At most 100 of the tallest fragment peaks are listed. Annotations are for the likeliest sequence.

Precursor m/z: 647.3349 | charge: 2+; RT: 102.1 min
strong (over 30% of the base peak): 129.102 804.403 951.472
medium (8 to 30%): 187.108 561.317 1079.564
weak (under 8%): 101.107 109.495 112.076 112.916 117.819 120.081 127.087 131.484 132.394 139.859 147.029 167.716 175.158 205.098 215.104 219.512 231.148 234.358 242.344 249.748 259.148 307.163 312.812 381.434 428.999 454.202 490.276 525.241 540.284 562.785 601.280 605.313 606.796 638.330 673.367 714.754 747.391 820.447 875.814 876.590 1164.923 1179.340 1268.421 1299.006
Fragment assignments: [(561.317, "y5"), (747.391, "y7 +AD"), (951.472, "y9 +FG"), (1079.564, "y10 +K"), (540.284, "y10++"), (215.104, "b2 +DV"), (490.276, "b4 +KF"), (804.403, "b8"), (187.108, "a2"), (638.330, "prec-H2O++"), (205.098, "int FG"), (101.107, "immonium K"), (120.081, "immonium F")]
Top candidate: DVKFGADARALM - 0.99
Modified residues: none
Formula: C56H92N16O17S
Monoisotopic mass: 1292.6547 Da
Error: +0.4 ppm
Intensity explained: 49%
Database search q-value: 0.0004
From protein: 60 kDa heat shock protein, mitochondrial (HSPD1, P10809)
Protein positions: 29-40
Taxon: Homo sapiens
Order taken from the database: D1-V2, A6-D7, R9-M12

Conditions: Sample: Homo sapiens. The sample: material: peripheral blood mononuclear cells; clinical group: acute myeloid leukemia; extract: HLA-bound peptides (immunoprecipitation). Measurement was carried out with no protease digestion. The fragmentation method was HCD.